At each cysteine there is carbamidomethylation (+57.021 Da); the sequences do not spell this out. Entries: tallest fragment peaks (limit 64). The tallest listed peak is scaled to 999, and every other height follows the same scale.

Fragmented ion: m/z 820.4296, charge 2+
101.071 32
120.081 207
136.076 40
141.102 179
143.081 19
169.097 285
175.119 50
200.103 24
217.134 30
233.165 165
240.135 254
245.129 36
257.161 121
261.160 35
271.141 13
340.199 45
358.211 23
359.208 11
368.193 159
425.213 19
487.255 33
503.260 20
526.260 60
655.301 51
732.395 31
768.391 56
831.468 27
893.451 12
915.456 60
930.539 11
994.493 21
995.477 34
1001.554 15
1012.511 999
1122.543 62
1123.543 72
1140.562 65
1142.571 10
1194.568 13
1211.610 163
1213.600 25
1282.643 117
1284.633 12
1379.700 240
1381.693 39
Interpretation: FIPAAQPFLETSYR
Estimated probability: 99%
Mods: none; Error: +2.5 ppm; Bond coverage: 11 of 13; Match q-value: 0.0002; Precursor neutral mass: 1638.845 Da
Fragment matches:
imm(Q)	101.071
imm(F)	120.081
imm(Y)	136.076
internal-PA-CO	141.102
internal-AA	143.081
internal-PA	169.097
y1	175.119
internal-AQ	200.103
internal-PF-CO	217.134
a2	233.165
internal-PAA	240.135
internal-PF	245.129
b2	261.160
internal-AAQ	271.141
b3-H2O	340.199
b3	358.211
internal-PAAQ	368.193
y3	425.213
internal-PFLE	487.255
y4	526.260
y5	655.301
y6	768.391
y7	915.456
y8-H2O	994.493
y8-NH3	995.477
y8	1012.511
y9-H2O	1122.543
y9-NH3	1123.543
y9	1140.562
y10-NH3	1194.568
y10	1211.610
y11	1282.643
y12	1379.700

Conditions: Sample details: organism: Treponema pedis; material: cell pellet. Digestion enzyme: trypsin. For these measurements the instrument was Q Exactive.